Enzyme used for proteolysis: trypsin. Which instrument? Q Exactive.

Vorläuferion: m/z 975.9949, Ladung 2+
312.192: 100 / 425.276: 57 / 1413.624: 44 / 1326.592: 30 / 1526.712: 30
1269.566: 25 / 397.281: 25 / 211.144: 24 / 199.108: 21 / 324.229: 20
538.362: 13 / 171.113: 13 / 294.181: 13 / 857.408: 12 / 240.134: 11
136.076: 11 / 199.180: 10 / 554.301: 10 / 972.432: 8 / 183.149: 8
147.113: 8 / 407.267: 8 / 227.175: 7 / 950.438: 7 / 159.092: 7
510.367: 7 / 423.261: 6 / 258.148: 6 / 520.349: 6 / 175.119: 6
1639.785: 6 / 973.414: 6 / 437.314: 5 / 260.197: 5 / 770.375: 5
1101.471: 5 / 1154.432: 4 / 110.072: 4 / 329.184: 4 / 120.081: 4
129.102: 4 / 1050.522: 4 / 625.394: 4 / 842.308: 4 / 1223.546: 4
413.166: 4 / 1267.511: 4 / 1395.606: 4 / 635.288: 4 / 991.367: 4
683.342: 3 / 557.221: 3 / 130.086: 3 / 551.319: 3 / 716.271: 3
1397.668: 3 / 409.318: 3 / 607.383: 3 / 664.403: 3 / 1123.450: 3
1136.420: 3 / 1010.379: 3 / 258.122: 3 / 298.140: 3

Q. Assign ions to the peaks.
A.
ion	m/z
y1	147.113
y2	260.197
y3	423.261
y4	554.301
y5	683.342
y6	770.375
y7	857.408
y8	972.432
y9	1101.471
y11	1269.566
y11^2	635.288
y12	1326.592
y13	1413.624
y14	1526.712
y15	1639.785
b2	199.108
b3	312.192
b4	425.276
b5	538.362
b6	625.394
y1-H2O	129.102
y1-NH3	130.086
y13-H2O	1395.606
b3-H2O	294.181
b4-H2O	407.267
b5-H2O	520.349
b6-H2O	607.383
b7-H2O	664.403
a2	171.113
a4	397.281
a5	510.367
internal-PL-CO	183.149
internal-LI-CO	199.180
internal-PL	211.144
internal-LI	227.175
internal-PAE	298.140
internal-PLI	324.229
internal-PAED	413.166
internal-PLII	437.314
immonium Y	136.076

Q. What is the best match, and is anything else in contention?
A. TPLIISGPAEDSSEMYIK
Chance of being right: 0.99

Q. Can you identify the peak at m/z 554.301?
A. It is y4 at m/z 554.301: the last 4 residues (MYIK), charge 1+.